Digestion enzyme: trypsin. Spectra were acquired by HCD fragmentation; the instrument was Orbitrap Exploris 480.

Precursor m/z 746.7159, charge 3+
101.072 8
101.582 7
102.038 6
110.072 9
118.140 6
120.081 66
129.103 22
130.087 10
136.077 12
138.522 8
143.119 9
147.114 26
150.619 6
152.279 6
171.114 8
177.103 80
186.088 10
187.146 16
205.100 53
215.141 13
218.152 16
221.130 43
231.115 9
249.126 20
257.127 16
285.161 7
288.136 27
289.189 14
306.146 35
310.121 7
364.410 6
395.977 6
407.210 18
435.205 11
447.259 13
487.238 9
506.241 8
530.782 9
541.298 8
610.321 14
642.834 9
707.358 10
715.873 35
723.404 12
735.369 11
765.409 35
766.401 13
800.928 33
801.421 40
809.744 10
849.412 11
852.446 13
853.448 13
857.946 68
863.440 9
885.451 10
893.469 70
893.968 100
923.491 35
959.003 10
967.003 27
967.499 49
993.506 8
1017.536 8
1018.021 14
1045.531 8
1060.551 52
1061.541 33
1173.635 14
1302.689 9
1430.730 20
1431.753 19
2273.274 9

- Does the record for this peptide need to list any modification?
  No modifications to list.

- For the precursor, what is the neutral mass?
  Neutral mass: 2237.126 Da; formula: (m/z − 1.00728) × 3.

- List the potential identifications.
  GFTFANAVEQLHAELYSAAAK
Conf.: 99%
Runners-up: none close

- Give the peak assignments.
  147.114 -> y1, 218.152 -> y2, 289.189 -> y3, 447.259 -> y5, 610.321 -> y6, 723.404 -> y7, 852.446 -> y8, 923.491 -> y9, 1060.551 -> y10, 530.782 -> y10^2+, 1173.635 -> y11, 1430.730 -> y13, 715.873 -> y13^2+, 765.409 -> y14^2+, 800.928 -> y15^2+, 857.946 -> y16^2+, 893.469 -> y17^2+, 967.003 -> y18^2+, 1017.536 -> y19^2+, 205.100 -> b2, 306.146 -> b3, 129.103 -> y1-18, 130.087 -> y1-17, 642.834 -> y12-17^2+, 707.358 -> y13-17^2+, 288.136 -> b3-18, 435.205 -> b4-18, 506.241 -> b5-18, 177.103 -> a2, 143.119 -> int(AV-28), 171.114 -> int(AV), 186.088 -> int(AN), 221.130 -> int(FT-28), 231.115 -> int(FT-18), 249.126 -> int(FT), 257.127 -> int(ANA), 101.072 -> imm Q, 110.072 -> imm H, 120.081 -> imm F, 136.077 -> imm Y, 853.448 -> y8 isotope, 893.968 -> y17^2+ isotope, 967.499 -> y18^2+ isotope

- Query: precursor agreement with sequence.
  The calculated m/z is 746.7112, so the error is +6.3 ppm.